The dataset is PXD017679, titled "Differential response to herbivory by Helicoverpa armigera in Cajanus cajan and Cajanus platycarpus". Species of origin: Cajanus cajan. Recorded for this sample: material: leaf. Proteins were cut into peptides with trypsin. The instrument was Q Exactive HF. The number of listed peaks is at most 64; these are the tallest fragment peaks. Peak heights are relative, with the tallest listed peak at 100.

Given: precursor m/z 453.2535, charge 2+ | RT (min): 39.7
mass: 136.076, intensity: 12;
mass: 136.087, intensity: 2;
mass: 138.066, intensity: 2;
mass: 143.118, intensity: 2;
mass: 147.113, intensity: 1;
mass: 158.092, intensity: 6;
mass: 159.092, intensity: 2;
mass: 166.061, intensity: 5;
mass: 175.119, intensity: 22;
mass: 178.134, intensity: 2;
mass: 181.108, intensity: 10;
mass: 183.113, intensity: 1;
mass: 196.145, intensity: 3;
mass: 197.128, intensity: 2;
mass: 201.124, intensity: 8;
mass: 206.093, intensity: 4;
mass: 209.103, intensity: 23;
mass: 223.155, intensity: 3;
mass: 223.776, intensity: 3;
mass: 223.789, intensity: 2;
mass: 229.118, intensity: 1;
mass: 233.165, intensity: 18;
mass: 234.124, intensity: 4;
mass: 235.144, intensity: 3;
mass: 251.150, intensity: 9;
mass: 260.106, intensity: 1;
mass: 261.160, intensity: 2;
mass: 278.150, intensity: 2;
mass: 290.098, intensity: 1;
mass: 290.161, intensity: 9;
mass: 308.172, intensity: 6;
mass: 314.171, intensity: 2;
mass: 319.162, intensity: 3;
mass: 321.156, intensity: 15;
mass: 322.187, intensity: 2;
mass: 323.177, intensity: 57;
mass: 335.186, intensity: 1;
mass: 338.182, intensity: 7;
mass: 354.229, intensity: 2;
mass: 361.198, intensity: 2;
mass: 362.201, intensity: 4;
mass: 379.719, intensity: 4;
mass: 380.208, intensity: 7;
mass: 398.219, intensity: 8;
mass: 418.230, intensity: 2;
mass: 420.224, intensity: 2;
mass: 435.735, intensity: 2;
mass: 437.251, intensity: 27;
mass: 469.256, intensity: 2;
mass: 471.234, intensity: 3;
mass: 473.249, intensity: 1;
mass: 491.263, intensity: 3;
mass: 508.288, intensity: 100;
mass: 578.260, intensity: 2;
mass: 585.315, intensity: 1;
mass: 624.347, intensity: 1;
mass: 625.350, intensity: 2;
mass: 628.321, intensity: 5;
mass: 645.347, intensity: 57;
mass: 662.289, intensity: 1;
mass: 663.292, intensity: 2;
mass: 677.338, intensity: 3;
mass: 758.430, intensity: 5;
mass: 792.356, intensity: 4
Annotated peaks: 136.076 is immonium Y; 158.092 is y1-NH3+; 175.119 is y1+; 181.108 is int. HA-CO; 209.103 is int. HA; 223.155 is int. LH-CO; 233.165 is a2+; 251.150 is int. LH; 261.160 is b2+; 308.172 is int. HAV; 321.156 is y2-NH3+; 322.187 is int. LHA; 323.177 is y5++; 338.182 is y2+; 379.719 is y6++; 380.208 is b3-H2O+; 398.219 is b3+; 420.224 is y3-NH3+; 437.251 is y3+; 469.256 is b4+; 471.234 is int. HAVY; 491.263 is y4-NH3+; 508.288 is y4+; 628.321 is y5-NH3+; 645.347 is y5+; 758.430 is y6+
Call: FLHAVYR
Certainty: near certain
Theoretical neutral mass: 904.4919 Da; Bond coverage: 6 of 6; Organism: Cajanus cajan; Residues whose order the peaks leave open: none